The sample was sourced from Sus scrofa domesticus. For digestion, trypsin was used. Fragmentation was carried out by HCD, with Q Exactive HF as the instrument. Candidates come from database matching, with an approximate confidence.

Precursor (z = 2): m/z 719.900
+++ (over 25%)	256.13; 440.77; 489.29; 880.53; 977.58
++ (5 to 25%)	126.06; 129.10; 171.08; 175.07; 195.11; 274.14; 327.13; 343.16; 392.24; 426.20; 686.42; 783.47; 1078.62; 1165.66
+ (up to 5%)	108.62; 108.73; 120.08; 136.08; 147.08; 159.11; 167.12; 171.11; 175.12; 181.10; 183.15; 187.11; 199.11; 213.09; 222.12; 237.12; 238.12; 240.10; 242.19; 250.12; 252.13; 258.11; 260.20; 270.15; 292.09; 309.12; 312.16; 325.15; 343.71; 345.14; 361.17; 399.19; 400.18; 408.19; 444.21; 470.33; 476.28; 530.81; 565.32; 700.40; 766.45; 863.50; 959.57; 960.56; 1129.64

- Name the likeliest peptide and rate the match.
  SSVSTPPPPISLTR
Match confidence: 0.99
Runners-up: none in contention

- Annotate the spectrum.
  y1 at 175.12 | y4 at 476.28 | y6 at 686.42 | y7 at 783.47 | y7++ at 392.24 | y8 at 880.53 | y8++ at 440.77 | y9 at 977.58 | y9++ at 489.29 | y10 at 1078.62 | y11 at 1165.66 | b2 at 175.07 | b3 at 274.14 | b4 at 361.17 | y7-NH3 at 766.45 | y8-NH3 at 863.50 | y9-H2O at 959.57 | y9-NH3 at 960.56 | y10-H2O++ at 530.81 | b3-H2O at 256.13 | b4-H2O at 343.16 | b5-H2O at 444.21 | a2 at 147.08 | int. SV-CO at 159.11 | int. PP-CO at 167.12 | int. TP-CO at 171.11 | int. TP-H2O at 181.10 | int. SV at 187.11 | int. PP at 195.11 | int. TP at 199.11

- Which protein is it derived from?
  Muscular LMNA interacting protein (MLIP, I3LDI0), residues 701 to 714; the same sequence is also encoded elsewhere (other genes: 6).

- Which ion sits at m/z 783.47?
  m/z 783.47 is assigned as y7, that is, the last 7 residues (PPISLTR), charge 1+.

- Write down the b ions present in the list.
  b2, b3 and b4.